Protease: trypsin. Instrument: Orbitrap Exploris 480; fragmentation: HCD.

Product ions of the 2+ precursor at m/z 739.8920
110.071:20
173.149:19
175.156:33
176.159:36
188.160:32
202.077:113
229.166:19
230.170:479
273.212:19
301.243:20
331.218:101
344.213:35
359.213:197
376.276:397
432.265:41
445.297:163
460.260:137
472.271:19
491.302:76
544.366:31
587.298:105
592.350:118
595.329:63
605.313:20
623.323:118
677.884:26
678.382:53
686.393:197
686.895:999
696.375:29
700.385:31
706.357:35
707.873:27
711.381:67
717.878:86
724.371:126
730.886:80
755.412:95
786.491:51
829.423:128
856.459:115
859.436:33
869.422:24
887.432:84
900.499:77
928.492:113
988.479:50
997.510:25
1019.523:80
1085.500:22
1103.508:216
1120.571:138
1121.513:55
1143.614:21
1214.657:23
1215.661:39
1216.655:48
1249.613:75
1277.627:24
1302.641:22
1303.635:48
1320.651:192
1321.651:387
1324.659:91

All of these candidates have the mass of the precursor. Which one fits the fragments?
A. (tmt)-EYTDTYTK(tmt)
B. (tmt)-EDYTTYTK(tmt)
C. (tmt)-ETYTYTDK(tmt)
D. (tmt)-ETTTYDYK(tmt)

Candidate C: (tmt)-ETYTYTDK(tmt).

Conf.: high, 99%
Assignments: 376.276 y1; 491.302 y2; 592.350 y3; 755.412 y4; 856.459 y5; 1019.523 y6; 1120.571 y7; 359.213 b1; 460.260 b2; 623.323 b3; 724.371 b4; 887.432 b5; 988.479 b6; 1103.508 b7; 605.313 b3-H2O; 706.357 b4-H2O; 869.422 b5-H2O; 1085.500 b7-H2O; 331.218 a1; 432.265 a2; 595.329 a3; 696.375 a4; 859.436 a5; 730.886 parent-H2O++; 230.170 cleaved tag